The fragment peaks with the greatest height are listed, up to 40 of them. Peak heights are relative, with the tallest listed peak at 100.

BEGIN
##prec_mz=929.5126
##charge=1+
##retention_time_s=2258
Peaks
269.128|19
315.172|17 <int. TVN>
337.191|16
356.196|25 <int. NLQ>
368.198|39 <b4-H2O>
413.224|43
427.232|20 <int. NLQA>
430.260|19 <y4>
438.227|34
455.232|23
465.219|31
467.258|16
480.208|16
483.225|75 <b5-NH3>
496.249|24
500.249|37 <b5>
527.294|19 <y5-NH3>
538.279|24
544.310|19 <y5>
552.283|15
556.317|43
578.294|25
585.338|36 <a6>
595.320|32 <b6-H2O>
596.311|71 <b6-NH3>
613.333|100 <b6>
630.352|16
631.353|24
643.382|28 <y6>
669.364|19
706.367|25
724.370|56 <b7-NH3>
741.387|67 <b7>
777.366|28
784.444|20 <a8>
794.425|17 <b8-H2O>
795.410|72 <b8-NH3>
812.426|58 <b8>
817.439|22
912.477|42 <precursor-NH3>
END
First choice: GQTVNLQAV (99%)
Monoisotopic mass: 928.4978 Da
Precursor mass error: +8.1 ppm
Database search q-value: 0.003
Protein: DNA-directed RNA polymerase I subunit RPA1 (POLR1A, O95602)
Location: 323-331
Precursor neutral mass: 928.505 Da

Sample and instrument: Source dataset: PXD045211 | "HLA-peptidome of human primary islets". The sample was sourced from Homo sapiens. Sample details: material: pancreatic islets; clinical group: non-diabetic donor; treatment: none (untreated); extract: HLA class I-bound peptides (W6/32 immunoprecipitation). Protease digestion: not performed. Instrument of acquisition: timsTOF SCP.